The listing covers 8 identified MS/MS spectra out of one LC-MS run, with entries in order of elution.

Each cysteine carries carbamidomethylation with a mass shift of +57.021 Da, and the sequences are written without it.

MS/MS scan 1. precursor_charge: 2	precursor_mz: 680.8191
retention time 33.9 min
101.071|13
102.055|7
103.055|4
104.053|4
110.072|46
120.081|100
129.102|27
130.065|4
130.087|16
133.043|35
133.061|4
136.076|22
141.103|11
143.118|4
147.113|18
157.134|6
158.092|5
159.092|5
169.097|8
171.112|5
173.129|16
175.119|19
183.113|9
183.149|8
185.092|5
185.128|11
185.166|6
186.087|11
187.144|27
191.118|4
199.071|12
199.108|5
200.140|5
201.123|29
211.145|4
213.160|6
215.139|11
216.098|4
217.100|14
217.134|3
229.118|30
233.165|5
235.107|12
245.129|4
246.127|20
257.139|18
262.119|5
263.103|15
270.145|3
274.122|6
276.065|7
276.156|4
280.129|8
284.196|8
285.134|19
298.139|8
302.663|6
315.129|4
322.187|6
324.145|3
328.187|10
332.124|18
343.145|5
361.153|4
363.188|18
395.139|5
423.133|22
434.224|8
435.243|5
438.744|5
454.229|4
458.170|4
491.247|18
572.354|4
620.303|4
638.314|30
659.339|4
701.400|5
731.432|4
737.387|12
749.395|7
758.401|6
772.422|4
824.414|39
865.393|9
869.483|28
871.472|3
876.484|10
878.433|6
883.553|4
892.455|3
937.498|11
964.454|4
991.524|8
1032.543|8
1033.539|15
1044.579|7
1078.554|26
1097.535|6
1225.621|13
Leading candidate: FDCLSVFGASEK with an M+1 precursor
Confidence in the match: 99%
Other contenders: nothing close
Formula: C60H90N14O20S; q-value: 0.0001; Protein match: Leucyl aminopeptidase (EmuJ_001031700, A0A068YKA7); Measured neutral mass: 1359.624 Da (M+1 peak); Residues the ladder does not order: F1-D2
What each peak is: imm E = 102.055 | imm F = 120.081 | y1-H2O = 129.102 | y1-NH3 = 130.087 | imm C(cam) = 133.043 | y1 = 147.113 | internal-GAS = 216.098 | a2 = 235.107 | b2 = 263.103 | y2 = 276.156 | internal-CLS-H2O = 343.145 | internal-CLS = 361.153 | y3 = 363.188 | a3 = 395.139 | b3 = 423.133 | y4 = 434.224 | y5 = 491.247 | y6-H2O = 620.303 | y6 = 638.314 | y7 = 737.387 | y8 = 824.414 | y9 = 937.498 | y10 = 1097.535

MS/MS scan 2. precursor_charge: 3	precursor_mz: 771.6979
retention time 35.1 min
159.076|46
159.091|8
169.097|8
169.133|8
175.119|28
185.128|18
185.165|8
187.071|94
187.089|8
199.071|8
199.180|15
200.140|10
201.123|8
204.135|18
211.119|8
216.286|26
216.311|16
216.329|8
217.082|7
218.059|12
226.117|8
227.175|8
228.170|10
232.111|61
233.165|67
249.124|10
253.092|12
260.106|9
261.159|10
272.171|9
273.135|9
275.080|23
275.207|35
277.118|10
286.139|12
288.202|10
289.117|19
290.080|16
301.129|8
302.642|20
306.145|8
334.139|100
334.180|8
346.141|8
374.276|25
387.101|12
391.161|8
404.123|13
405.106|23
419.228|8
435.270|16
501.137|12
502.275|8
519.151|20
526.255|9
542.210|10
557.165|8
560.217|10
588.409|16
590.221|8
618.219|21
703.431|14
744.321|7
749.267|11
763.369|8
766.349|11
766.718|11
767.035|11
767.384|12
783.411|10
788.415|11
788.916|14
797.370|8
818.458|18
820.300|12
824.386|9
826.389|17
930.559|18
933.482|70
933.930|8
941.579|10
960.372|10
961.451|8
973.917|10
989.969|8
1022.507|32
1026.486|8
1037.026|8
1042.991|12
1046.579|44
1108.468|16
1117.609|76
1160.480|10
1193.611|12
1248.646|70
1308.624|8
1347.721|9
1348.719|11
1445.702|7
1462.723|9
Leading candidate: GEFIGGCEDVMAIDDDTIVKK with an M+1 precursor
Confidence in the match: 99%
Other contenders: nothing close
Formula: C98H158N24O36S2; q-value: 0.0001; Protein match: thioredoxin-disulfide reductase (NADPH) (EmuJ_000222300, A0A087W1F1); Measured neutral mass: 2312.072 Da (M+1 peak); Residues the ladder does not order: G1-E2, I4-E8, T17-I18
What each peak is: a2 = 159.076 | b2 = 187.071 | internal-GGC = 275.080 | y2 = 275.207 | a3 = 306.145 | b3 = 334.139 | internal-DVM = 346.141 | y3 = 374.276 | internal-GGCE = 404.123 | internal-CED = 405.106 | y5 = 588.409 | y6 = 703.431 | y7 = 818.458 | y8 = 933.482 | y18 2+ = 989.969 | y9 = 1046.579 | y10 = 1117.609 | y11 = 1248.646 | y12 = 1347.721 | y12 M+1 = 1348.719 | y13-NH3 = 1445.702 | y13 = 1462.723

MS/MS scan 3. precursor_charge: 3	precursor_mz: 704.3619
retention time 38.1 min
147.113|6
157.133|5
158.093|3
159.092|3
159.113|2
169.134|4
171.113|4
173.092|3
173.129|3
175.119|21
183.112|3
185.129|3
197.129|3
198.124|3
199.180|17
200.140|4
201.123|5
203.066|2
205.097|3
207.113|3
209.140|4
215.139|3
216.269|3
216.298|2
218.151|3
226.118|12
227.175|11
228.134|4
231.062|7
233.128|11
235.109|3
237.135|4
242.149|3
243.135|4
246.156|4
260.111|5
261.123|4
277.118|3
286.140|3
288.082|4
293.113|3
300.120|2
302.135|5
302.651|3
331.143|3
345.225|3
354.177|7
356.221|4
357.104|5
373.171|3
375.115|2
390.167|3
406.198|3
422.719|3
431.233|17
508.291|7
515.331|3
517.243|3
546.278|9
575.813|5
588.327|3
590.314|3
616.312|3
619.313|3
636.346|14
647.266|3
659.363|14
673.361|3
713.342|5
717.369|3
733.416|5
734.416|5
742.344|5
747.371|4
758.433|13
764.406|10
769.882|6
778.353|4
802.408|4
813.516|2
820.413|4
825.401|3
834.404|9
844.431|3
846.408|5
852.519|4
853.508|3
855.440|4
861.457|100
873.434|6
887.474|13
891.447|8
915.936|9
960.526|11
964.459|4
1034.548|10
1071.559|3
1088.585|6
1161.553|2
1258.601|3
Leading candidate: LLEYATEAMQVPQQYVAR with an M+1 precursor
Confidence in the match: 99%
Other contenders: nothing close
Formula: C94H148N24O29S; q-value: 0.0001; Protein match: Fragile X mental retardation syndrome (EmuJ_000853200, A0A068Y817); Measured neutral mass: 2110.064 Da (M+1 peak); Residues the ladder does not order: Y4-A5, T6-E7
What each peak is: y1-NH3 = 158.093 | internal-VP-CO = 169.134 | internal-VA = 171.113 | internal-AT = 173.092 | y1 = 175.119 | internal-VP = 197.129 | internal-PQ-CO = 198.124 | a2 = 199.180 | internal-QV-CO = 200.140 | internal-YA-CO = 207.113 | internal-LE-CO = 215.139 | internal-PQ = 226.118 | b2 = 227.175 | internal-QV = 228.134 | internal-YA = 235.109 | internal-LE = 243.135 | y2 = 246.156 | internal-EY = 293.113 | internal-ATE = 302.135 | internal-AMQ = 331.143 | y3 = 345.225 | internal-PQQ = 354.177 | b3 = 356.221 | internal-ATEA = 373.171 | internal-LEY = 406.198 | y7-NH3 2+ = 422.719 | y7 2+ = 431.233 | y4 = 508.291 | internal-PQQY = 517.243 | b5 = 590.314 | internal-PQQYV = 616.312 | y5 = 636.346 | b6-H2O = 673.361 | y6-NH3 = 747.371 | y6 = 764.406 | b7 = 820.413 | y7-NH3 = 844.431 | y7 = 861.457 | b8-H2O = 873.434 | b8 = 891.447 | y8 = 960.526 | y9-NH3 = 1071.559 | y9 = 1088.585

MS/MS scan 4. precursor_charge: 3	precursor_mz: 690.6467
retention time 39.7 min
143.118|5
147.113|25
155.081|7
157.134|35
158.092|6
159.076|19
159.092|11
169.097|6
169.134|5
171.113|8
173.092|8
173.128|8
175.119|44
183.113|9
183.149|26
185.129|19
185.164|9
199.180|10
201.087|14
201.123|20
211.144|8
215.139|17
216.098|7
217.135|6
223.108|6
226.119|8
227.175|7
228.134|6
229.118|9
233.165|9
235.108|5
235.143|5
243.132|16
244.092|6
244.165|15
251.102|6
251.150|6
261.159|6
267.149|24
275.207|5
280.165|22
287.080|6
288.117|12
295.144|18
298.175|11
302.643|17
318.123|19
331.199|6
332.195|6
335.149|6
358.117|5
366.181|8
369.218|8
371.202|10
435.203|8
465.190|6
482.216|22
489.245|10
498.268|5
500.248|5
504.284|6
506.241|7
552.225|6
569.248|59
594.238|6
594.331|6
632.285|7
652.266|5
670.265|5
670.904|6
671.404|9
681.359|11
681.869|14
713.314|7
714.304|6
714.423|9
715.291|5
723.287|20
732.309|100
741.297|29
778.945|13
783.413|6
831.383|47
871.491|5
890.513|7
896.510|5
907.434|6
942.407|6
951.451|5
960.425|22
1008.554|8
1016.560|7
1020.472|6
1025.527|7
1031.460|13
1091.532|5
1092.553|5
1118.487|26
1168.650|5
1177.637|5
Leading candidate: FFACGSAPISAEVYSFCR with an M+1 precursor
Confidence in the match: 99%
Other contenders: nothing close
Formula: C93H133N23O27S2; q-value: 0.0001; Protein match: long-chain-fatty-acid--CoA ligase (EmuJ_000445600, A0A068XYB0); Measured neutral mass: 2068.918 Da (M+1 peak); Residues the ladder does not order: C4-S6, P8-I9
What each peak is: y1-NH3 = 158.092 | internal-SA = 159.076 | internal-AP = 169.097 | internal-AE-CO = 173.092 | internal-IS-CO = 173.128 | y1 = 175.119 | internal-IS-H2O = 183.113 | internal-PI-CO = 183.149 | internal-AE = 201.087 | internal-IS = 201.123 | internal-PI = 211.144 | internal-GSA = 216.098 | internal-YS-CO = 223.108 | internal-EV = 229.118 | internal-SF = 235.108 | internal-YS = 251.102 | a2 = 267.149 | internal-PIS-H2O = 280.165 | internal-SAE = 288.117 | b2 = 295.144 | internal-PIS = 298.175 | y2-NH3 = 318.123 | y2 = 335.149 | b3 = 366.181 | y3-NH3 = 465.190 | y3 = 482.216 | y4-NH3 = 552.225 | y4 = 569.248 | b6 = 670.265 | y5-H2O = 714.304 | y5-NH3 = 715.291 | b7-H2O = 723.287 | y5 = 732.309 | b7 = 741.297 | y6 = 831.383 | y7-H2O = 942.407 | y7 = 960.425 | b10-H2O = 1020.472 | y8 = 1031.460 | y9 = 1118.487

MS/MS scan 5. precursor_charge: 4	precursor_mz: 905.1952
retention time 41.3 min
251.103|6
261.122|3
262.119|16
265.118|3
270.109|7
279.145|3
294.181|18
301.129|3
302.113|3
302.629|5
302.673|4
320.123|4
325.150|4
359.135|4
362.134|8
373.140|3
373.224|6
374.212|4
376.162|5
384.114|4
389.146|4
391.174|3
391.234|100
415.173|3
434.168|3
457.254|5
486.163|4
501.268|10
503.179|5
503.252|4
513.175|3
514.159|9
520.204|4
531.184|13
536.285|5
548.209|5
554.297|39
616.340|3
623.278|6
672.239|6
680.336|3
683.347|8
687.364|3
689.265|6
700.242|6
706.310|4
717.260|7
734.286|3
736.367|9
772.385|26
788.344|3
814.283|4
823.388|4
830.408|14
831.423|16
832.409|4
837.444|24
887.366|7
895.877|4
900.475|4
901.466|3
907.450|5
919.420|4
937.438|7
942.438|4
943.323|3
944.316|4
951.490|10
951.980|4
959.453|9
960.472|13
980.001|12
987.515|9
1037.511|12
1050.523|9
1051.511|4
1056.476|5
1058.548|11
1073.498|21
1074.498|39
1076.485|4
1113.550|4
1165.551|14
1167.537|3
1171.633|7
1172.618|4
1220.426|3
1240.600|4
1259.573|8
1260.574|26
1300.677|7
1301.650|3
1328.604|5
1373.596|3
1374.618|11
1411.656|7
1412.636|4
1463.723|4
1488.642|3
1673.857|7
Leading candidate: GDAEIHISNIDYTIDGPMPLYELASKPSSPQEK with an M+2 precursor
Confidence in the match: 99%
Other contenders: nothing close
Formula: C159H247N39O55S; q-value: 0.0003; Protein match: Acetyl coenzyme A hydrolase transferase (EmuJ_001087900, A0A068YM40); Measured neutral mass: 3616.752 Da (M+2 peak); Residues the ladder does not order: G1-E4, I5-H6, T13-I14, P17-M18, P19-L20, P27-S29, P30-K33
What each peak is: internal-DGP = 270.109 | b4 = 373.140 | y4 = 501.268 | internal-PLYE = 503.252 | b6 = 623.278 | b7 = 736.367 | y7 = 772.385 | b8 = 823.388 | y15 2+ = 837.444 | y8 = 900.475 | b9-H2O = 919.420 | b9 = 937.438 | y17 2+ = 951.490 | y18 2+ = 980.001 | y9 = 987.515 | y19 2+ = 1037.511 | b10 = 1050.523 | y10 = 1058.548 | b11 = 1165.551 | y11 = 1171.633 | y12 = 1300.677 | b12 = 1328.604 | b13-H2O = 1411.656 | b13-NH3 = 1412.636 | y13 = 1463.723

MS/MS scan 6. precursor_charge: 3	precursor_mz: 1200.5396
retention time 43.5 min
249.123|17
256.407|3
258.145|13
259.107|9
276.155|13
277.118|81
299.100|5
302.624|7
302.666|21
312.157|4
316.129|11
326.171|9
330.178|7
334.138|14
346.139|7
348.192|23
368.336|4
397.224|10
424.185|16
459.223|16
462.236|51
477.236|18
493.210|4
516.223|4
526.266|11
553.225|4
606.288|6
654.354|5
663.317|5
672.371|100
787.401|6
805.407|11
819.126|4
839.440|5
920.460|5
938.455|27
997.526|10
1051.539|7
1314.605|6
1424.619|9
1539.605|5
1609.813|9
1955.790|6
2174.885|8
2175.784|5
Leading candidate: SIFEFEGYANDDDDEELPERETPIDPIWEK with an M+1 precursor
Confidence in the match: 85%
Other contenders: nothing close
Formula: C160H228N36O59; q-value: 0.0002; Protein match: Alpha actinin sarcomeric (EmuJ_000856100, A0A068Y8Y2); Measured neutral mass: 3598.597 Da (M+1 peak); Residues the ladder does not order: S1-F3, F5-L17, P18-T22, P23-I24, P26-I27, E29-K30
What each peak is: internal-FE-CO = 249.123 | y2-H2O = 258.145 | internal-FE-H2O = 259.107 | y2 = 276.155 | internal-FE = 277.118 | internal-WE = 316.129 | internal-PID = 326.171 | b3-H2O = 330.178 | internal-FEG = 334.138 | b3 = 348.192 | internal-PIW = 397.224 | internal-FEF = 424.185 | b4-H2O = 459.223 | y3 = 462.236 | b4 = 477.236 | internal-PIWE = 526.266 | internal-FEFE = 553.225 | b5-H2O = 606.288 | y5-H2O = 654.354 | y5 = 672.371 | y6 = 787.401 | y13 2+ = 805.407 | y8 = 997.526 | y13 = 1609.813

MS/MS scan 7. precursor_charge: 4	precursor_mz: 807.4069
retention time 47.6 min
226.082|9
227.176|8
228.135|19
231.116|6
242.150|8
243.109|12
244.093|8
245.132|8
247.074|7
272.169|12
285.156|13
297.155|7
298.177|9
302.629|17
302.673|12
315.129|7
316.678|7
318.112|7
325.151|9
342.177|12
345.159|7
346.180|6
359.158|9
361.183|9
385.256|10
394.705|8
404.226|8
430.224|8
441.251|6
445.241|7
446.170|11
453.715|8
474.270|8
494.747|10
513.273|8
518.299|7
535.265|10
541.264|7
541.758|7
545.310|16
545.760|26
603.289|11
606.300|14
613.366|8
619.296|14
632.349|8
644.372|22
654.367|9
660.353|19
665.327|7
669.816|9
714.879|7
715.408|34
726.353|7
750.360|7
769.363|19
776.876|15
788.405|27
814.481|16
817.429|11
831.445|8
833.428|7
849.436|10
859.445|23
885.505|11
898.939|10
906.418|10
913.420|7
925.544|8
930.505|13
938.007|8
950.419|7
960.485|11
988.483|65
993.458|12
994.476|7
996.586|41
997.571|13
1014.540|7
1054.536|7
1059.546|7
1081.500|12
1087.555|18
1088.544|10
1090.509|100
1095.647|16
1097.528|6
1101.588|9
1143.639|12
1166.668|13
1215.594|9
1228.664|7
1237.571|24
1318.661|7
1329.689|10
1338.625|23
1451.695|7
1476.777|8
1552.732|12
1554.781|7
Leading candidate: IRDAGFQAEVQNVMITLTFPSHYAMATGR with an M+2 precursor
Confidence in the match: 99%
Other contenders: nothing close
Formula: C142H222N40O42S2; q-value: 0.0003; Measured neutral mass: 3225.598 Da (M+2 peak); Residues the ladder does not order: I1-G5, A26-R29
What each peak is: internal-VQ = 228.135 | internal-VM = 231.116 | internal-QN = 243.109 | internal-DAG = 244.093 | internal-MI = 245.132 | internal-VQN = 342.177 | internal-NVM = 345.159 | internal-MIT = 346.180 | b7 2+ = 394.705 | y4 = 404.226 | b8 2+ = 430.224 | y8 2+ = 453.715 | b9 2+ = 494.747 | b5 = 513.273 | y5 = 535.265 | y10 2+ = 545.760 | y6 = 606.300 | y11 2+ = 619.296 | a6 = 632.349 | b6 = 660.353 | b12 2+ = 665.327 | y12 2+ = 669.816 | b13 2+ = 714.879 | y13 2+ = 726.353 | y7 = 769.363 | y14 2+ = 776.876 | b7 = 788.405 | a8 = 831.445 | y15 2+ = 833.428 | b8 = 859.445 | y16 2+ = 898.939 | y8 = 906.418 | a9 = 960.485 | b9 = 988.483 | y9 = 993.458 | b19-NH3 2+ = 1059.546 | b10 = 1087.555 | y10 = 1090.509 | b11 = 1215.594 | y11 = 1237.571 | y12 = 1338.625 | y13 = 1451.695 | y14 = 1552.732

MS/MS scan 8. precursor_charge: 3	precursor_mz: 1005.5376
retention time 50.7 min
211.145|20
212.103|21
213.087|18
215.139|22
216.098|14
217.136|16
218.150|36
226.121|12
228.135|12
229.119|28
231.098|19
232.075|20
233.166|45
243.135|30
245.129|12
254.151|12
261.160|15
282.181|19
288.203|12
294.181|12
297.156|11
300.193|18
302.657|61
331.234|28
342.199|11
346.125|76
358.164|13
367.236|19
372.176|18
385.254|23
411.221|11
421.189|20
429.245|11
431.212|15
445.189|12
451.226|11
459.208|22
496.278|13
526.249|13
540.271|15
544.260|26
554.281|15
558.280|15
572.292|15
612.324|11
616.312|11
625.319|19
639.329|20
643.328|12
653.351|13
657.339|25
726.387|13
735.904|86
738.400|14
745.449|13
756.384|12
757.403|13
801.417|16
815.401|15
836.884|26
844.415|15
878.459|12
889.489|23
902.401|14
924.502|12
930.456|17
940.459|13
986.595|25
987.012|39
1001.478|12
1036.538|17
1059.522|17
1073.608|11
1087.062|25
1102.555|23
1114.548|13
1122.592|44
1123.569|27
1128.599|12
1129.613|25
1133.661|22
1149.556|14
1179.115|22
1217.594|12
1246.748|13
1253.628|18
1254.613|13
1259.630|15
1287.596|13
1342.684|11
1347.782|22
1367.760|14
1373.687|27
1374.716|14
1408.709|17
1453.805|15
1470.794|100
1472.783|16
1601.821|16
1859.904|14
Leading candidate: VVTEDILATVLEEMPPFPERESSILAK with an M+1 precursor
Confidence in the match: 99%
Other contenders: nothing close
Formula: C135H221N31O44S; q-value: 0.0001; Protein match: AP-2 complex subunit alpha (EmuJ_001050200, A0A068YKU8); Measured neutral mass: 3013.591 Da (M+1 peak); Residues the ladder does not order: V1-T3, E4-D5, P15-F17, P18-I24, A26-K27
What each peak is: y2 = 218.150 | b3-H2O = 282.181 | b3 = 300.193 | y3 = 331.234 | internal-DIL = 342.199 | internal-TED = 346.125 | internal-LEE = 372.176 | b4-H2O = 411.221 | internal-VTED = 445.189 | internal-TEDI = 459.208 | b5-H2O = 526.249 | b5 = 544.260 | b6-H2O = 639.329 | b6 = 657.339 | y13 2+ = 735.904 | y14 2+ = 801.417 | b9-H2O = 924.502 | y16 2+ = 930.456 | y17 2+ = 987.012 | y18 2+ = 1036.538 | y19 2+ = 1087.062 | y20 2+ = 1122.592 | y10 = 1129.613 | y21 2+ = 1179.115 | y13 = 1470.794 | y14 = 1601.821 | y16 = 1859.904

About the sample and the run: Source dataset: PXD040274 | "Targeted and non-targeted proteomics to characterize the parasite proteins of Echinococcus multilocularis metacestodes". Organism(s): Echinococcus multilocularis. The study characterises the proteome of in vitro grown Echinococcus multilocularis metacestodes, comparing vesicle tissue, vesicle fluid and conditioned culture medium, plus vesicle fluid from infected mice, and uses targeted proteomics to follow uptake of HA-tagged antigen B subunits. The sample: material: metacestode vesicle tissue; method: nanoLC C18, Q Exactive, data-dependent label-free. Cleavage enzyme: trypsin. Fragmentation method: HCD.